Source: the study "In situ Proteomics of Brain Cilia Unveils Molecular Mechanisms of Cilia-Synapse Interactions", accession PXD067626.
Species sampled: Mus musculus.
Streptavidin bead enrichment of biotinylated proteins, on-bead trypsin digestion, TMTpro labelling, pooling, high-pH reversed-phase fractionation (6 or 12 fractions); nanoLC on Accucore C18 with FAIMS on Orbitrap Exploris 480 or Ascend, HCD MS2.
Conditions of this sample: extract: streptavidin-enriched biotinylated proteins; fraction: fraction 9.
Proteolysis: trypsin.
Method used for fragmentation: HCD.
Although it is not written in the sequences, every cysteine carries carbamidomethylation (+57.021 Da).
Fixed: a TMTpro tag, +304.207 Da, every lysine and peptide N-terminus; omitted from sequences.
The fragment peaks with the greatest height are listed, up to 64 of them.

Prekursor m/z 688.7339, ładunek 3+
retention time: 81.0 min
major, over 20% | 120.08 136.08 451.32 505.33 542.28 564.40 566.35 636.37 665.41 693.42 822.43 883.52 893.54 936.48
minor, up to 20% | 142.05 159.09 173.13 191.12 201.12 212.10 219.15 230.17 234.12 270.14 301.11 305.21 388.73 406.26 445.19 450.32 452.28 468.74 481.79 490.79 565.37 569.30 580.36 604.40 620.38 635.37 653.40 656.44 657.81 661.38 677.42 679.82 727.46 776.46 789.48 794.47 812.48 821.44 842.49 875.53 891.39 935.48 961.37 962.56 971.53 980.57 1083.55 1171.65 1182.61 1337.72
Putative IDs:
  FLQTVSLEDYLK (0.99)
Modified residues: only the fixed ones | Intensity explained: 48% | Bond coverage: 11 of 11 | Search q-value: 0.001 | Source protein: NADH dehydrogenase (ubiquinone) complex I, assembly factor 6 (Ndufaf6, A2AIL4) | Taxon: Mus musculus | Measured neutral mass: 2063.180 Da | Termini: one end was not made by the enzyme
Assigned peaks: 451.32 (y1) | 564.40 (y2) | 727.46 (y3) | 842.49 (y4) | 971.53 (y5) | 1171.65 (y7) | 452.28 (b1) | 565.37 (b2) | 693.42 (b3) | 794.47 (b4) | 893.54 (b5) | 980.57 (b6) | 1337.72 (b9) | 776.46 (b4-H2O) | 875.53 (b5-H2O) | 962.56 (b6-H2O) | 173.13 (internal-TV-CO) | 201.12 (internal-TV) | 445.19 (internal-SLED) | 120.08 (imm F) | 136.08 (imm Y) | 305.21 (cleaved tag)